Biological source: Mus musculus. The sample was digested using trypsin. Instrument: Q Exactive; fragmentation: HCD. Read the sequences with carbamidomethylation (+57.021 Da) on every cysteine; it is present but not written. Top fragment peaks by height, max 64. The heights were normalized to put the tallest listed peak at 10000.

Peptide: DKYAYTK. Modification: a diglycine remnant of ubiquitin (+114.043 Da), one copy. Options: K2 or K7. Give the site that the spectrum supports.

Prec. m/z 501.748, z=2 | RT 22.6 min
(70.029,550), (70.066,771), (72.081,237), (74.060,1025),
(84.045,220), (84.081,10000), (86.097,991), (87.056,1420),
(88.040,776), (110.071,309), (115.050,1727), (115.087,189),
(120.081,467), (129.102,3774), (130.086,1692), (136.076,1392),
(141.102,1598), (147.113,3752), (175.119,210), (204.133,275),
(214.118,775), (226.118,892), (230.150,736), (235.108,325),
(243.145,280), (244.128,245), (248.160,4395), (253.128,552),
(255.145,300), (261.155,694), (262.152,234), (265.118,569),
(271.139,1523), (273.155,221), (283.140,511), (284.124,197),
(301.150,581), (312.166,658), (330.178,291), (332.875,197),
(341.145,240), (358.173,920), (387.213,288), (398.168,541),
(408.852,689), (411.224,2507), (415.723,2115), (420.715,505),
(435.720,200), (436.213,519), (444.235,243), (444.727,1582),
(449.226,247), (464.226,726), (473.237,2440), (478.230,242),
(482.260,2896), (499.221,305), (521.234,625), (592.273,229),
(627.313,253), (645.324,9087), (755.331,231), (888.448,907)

A fit to y1 at 147.113, y2 at 248.160 and y5 at 645.324 is obtained with K2 and not with K7. The modification sits at K2, so the peptide is DK[GG]YAYTK.

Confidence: very strong
Fragment matches: 74.060 (imm(T)), 84.081 (imm(K-NH3)), 88.040 (a1), 129.102 (y1-H2O), 130.086 (y1-NH3), 136.076 (imm(Y)), 147.113 (y1), 230.150 (y2-H2O), 235.108 (internal YA), 248.160 (y2), 265.118 (internal YT), 330.178 (a2), 341.145 (b2-NH3), 358.173 (b2), 398.168 (internal YAY), 411.224 (y3), 435.720 (y6-NH3++), 444.235 (y6++), 482.260 (y4), 499.221 (internal YAYT), 521.234 (b3), 592.273 (b4), 627.313 (y5-H2O), 645.324 (y5), 755.331 (b5)